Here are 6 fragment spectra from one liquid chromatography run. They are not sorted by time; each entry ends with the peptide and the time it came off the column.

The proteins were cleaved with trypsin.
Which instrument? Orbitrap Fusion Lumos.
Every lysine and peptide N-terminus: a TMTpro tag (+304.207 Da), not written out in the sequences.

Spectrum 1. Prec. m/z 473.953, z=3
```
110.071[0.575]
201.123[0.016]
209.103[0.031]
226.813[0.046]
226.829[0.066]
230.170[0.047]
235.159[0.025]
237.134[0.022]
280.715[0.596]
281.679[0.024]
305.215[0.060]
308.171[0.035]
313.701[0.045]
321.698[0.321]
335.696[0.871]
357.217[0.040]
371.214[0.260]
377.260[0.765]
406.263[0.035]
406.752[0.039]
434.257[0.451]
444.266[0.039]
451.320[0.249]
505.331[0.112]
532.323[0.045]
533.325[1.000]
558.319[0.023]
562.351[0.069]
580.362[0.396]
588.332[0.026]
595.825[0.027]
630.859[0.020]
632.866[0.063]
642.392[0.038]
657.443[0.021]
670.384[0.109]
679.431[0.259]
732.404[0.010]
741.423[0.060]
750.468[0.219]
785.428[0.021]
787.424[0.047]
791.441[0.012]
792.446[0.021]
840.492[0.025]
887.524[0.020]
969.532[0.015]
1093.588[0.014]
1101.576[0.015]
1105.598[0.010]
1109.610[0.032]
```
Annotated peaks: {"533.33": "b2", "335.70": "b3^2", "110.07": "imm. H", "434.26": "b1", "580.36": "y2", "371.21": "b4^2", "679.43": "y3", "451.32": "y1", "750.47": "y4", "505.33": "a2", "670.38": "b3", "562.35": "y2-H2O", "305.22": "tag ion", "741.42": "b4", "444.27": "y5^2", "642.39": "a3", "406.26": "a1", "308.17": "int(VHA)", "209.10": "int(HA)", "840.49": "b5", "281.68": "y2-H2O^2", "237.13": "int(VH)", "887.52": "y5", "969.53": "b6"}
Assignment: EVHAVEK
Match confidence: confident, 99%
RT: 39.1 min

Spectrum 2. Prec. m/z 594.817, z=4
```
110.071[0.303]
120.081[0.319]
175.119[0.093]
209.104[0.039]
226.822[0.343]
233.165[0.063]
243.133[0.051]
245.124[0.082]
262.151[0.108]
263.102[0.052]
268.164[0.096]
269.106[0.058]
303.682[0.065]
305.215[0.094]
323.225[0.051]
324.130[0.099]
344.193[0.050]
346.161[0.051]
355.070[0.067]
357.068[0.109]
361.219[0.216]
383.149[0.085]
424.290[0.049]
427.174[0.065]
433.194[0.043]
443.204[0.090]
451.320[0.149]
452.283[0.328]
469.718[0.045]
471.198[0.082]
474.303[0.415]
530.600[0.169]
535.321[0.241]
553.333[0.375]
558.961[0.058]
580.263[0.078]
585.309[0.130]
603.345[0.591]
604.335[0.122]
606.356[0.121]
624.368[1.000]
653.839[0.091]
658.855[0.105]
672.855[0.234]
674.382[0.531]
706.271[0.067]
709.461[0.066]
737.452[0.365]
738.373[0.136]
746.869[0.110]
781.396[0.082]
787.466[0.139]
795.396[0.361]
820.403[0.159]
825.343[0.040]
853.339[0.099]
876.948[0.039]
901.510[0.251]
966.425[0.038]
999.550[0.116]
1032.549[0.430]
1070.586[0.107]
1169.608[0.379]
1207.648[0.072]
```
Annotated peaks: {"624.37": "b3", "603.35": "y5", "674.38": "y6", "1032.55": "y9", "474.30": "y4", "1169.61": "y10", "553.33": "b2", "737.45": "b4", "795.40": "b11^2", "452.28": "b1", "120.08": "imm. F", "110.07": "imm. H", "901.51": "y8", "535.32": "b2-H2O", "672.86": "b9^2", "361.22": "y3", "530.60": "b11^3", "820.40": "y14^2", "787.47": "y7", "738.37": "b10^2", "585.31": "y10^2", "606.36": "b3-H2O", "999.55": "b6", "746.87": "y13^2", "262.15": "y2", "1070.59": "b7", "324.13": "int(DAH)", "305.22": "tag ion", "175.12": "y1", "653.84": "y11^2", "383.15": "int(HMN)", "471.20": "int(FDAH)", "245.12": "y2-NH3", "1207.65": "b8", "709.46": "a4", "269.11": "int(HM)", "263.10": "int(FD)", "346.16": "int(AHH)", "243.13": "int(EL)", "344.19": "y3-NH3", "424.29": "a1", "876.95": "y15^2", "209.10": "int(AH)"}
Assignment: FTALFDAHHMNIAELVSR
Match confidence: confident, 99%
RT: 85.8 min

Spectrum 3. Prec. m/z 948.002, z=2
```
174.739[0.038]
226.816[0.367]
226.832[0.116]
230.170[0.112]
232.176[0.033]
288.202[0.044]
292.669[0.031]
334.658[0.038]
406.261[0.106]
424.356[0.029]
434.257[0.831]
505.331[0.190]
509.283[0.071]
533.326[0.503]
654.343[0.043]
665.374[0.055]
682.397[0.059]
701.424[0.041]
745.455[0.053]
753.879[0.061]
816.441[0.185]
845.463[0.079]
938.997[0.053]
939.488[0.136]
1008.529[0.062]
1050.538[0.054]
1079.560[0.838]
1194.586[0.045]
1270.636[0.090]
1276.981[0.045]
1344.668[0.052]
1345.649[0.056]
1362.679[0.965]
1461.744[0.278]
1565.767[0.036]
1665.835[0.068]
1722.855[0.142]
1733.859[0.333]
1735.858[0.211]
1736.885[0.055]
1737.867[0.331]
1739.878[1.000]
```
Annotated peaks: {"1362.68": "y12", "1079.56": "y9", "434.26": "b1", "533.33": "b2", "1461.74": "y13", "505.33": "a2", "816.44": "b5", "939.49": "parent-NH3^2", "406.26": "a1", "1270.64": "b9", "845.46": "y7", "509.28": "y4-NH3", "1008.53": "y8", "753.88": "b11^2", "682.40": "y6", "1345.65": "y12-NH3", "665.37": "y6-NH3", "1050.54": "b7", "939.00": "parent-H2O^2", "1344.67": "y12-H2O", "1194.59": "y10", "288.20": "y2"}
Assignment: EVPADAYYGVHTLR
Match confidence: confident, 99%
RT: 57.3 min

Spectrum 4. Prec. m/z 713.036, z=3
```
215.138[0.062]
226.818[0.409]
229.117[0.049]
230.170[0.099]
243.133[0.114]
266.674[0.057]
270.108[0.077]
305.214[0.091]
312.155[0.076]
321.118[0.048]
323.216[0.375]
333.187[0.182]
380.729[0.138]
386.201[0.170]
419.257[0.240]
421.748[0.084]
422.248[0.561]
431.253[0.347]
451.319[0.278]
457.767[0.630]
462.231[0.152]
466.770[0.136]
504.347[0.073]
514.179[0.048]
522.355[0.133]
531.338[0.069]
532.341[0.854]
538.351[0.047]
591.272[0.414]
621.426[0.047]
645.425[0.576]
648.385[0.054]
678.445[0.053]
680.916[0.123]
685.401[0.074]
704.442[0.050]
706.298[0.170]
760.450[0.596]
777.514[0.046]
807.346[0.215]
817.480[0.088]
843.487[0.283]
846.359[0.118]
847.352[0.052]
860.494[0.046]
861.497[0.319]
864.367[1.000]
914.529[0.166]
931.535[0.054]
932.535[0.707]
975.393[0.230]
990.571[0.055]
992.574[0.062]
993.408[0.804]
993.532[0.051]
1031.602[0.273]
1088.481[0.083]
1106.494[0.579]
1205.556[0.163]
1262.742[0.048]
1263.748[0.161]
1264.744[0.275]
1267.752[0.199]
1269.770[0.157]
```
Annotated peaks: {"864.37": "y8", "532.34": "b2", "993.41": "y9", "932.54": "b6", "760.45": "b4", "1106.49": "y10", "645.43": "b3", "591.27": "y5", "861.50": "b5", "843.49": "b5-H2O", "1031.60": "b7", "419.26": "b1", "975.39": "y9-H2O", "807.35": "y7", "333.19": "y3", "706.30": "y6", "914.53": "b6-H2O", "1205.56": "y11", "462.23": "y4", "846.36": "y8-H2O", "243.13": "int(LE)", "305.21": "tag ion", "1088.48": "y10-H2O", "504.35": "a2", "215.14": "int(LE-CO)", "229.12": "int(LD)"}
Assignment: NLLDTAVLEGTDEESAR
Match confidence: confident, 99%
RT: 76.4 min

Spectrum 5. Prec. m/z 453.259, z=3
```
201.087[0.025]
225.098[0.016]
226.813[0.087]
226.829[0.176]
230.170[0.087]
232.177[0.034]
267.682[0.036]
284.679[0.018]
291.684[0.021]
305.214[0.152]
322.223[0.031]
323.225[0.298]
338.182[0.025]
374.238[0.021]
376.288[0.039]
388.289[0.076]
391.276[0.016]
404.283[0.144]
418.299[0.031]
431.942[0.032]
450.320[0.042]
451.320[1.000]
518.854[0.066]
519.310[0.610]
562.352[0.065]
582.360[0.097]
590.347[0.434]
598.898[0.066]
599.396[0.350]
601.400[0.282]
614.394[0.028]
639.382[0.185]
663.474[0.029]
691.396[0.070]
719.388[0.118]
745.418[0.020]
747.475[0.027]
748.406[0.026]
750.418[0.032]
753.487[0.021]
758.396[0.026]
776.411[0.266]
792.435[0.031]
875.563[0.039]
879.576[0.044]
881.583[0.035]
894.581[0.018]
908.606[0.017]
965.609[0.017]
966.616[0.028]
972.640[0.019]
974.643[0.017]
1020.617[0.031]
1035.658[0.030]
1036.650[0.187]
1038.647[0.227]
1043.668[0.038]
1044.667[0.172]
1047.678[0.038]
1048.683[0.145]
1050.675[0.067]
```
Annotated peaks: {"451.32": "y1", "519.31": "b2", "590.35": "b3", "776.41": "b5", "639.38": "y3", "305.21": "tag ion", "404.28": "b1", "719.39": "b4", "582.36": "y2", "691.40": "a4", "562.35": "a3", "376.29": "a1", "750.42": "y4-H2O", "758.40": "b5-H2O", "201.09": "int(AE)", "291.68": "y2^2"}
Assignment: VDAEGMK
Match confidence: confident, 99%
RT: 49.1 min

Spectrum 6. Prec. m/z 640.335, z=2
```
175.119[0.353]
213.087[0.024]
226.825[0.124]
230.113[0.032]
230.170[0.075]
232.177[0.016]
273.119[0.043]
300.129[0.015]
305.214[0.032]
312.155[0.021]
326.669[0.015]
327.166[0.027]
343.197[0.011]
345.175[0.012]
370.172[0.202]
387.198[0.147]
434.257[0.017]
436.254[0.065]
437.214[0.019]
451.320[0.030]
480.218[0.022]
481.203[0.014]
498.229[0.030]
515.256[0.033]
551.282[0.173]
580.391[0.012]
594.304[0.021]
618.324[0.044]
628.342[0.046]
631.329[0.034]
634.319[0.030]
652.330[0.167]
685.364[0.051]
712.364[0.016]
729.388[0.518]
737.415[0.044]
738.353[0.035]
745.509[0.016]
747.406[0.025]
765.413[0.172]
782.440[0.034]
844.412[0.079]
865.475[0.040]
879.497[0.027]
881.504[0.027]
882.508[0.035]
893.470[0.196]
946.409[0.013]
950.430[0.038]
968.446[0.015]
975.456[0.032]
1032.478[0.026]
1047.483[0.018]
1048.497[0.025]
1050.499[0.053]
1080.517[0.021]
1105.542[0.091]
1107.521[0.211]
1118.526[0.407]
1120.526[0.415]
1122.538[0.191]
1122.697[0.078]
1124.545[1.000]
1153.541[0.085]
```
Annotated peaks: {"729.39": "y6", "175.12": "y1", "370.17": "y3-NH3", "893.47": "b5", "551.28": "b2", "765.41": "b4", "652.33": "b3", "387.20": "y3", "1105.54": "b7", "844.41": "y7", "436.25": "b1", "628.34": "y5", "737.42": "a4", "273.12": "y2-NH3", "865.48": "a5", "631.33": "parent-H2O^2", "515.26": "y4", "305.21": "tag ion", "634.32": "b3-H2O", "498.23": "y4-NH3", "747.41": "b4-H2O", "213.09": "int(PD)", "712.36": "y6-NH3", "343.20": "int(TLQ)"}
Assignment: MDTLQPDR
Match confidence: confident, 99%
RT: 46.9 min